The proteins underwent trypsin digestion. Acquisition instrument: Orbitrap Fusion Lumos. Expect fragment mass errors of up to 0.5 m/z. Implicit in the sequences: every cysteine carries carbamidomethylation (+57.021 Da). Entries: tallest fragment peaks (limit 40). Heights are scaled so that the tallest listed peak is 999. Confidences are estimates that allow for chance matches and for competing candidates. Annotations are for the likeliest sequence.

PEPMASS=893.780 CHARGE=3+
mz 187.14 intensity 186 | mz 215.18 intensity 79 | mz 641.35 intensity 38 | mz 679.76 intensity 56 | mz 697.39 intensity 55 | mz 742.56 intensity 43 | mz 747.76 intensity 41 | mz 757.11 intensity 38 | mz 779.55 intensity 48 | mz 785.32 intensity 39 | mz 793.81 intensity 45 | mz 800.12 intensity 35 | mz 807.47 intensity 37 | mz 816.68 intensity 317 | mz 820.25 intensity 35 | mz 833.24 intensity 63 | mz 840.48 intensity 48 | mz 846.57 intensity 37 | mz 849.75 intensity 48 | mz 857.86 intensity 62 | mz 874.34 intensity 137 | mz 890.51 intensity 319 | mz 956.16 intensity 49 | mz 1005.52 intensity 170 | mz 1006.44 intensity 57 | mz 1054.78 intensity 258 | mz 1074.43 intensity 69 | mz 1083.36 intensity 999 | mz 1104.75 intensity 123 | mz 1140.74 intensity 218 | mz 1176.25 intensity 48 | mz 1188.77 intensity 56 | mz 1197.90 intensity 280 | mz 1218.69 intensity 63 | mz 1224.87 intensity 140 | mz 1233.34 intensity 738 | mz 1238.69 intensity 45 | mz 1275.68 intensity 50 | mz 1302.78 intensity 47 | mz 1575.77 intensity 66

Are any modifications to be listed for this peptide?
The answer is no.

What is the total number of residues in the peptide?
24 residues long.

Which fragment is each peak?
890.51 is y8, 1005.52 is y9, 1104.75 is y10, 816.68 is y14 2+, 874.34 is y15 2+, 1054.78 is y18 2+, 1083.36 is y19 2+, 1140.74 is y20 2+, 1197.90 is y21 2+, 1233.34 is y22 2+, 215.18 is b2, 1575.77 is b14, 807.47 is y14-H2O 2+, 1188.77 is y21-H2O 2+, 1224.87 is y22-NH3 2+, 779.55 is b14-H2O 2+, 187.14 is a2, 641.35 is a7, 1006.44 is y9 M+1

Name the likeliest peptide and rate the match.
TIANDGPTYDEREIVDGGFLELVR, probability 99%

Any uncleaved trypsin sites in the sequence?
Missed after R12; count 1.

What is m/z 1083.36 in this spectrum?
m/z 1083.36 is labelled y19 2+, which refers to the last 19 residues (GPTYDEREIVDGGFLELVR), charge 2+.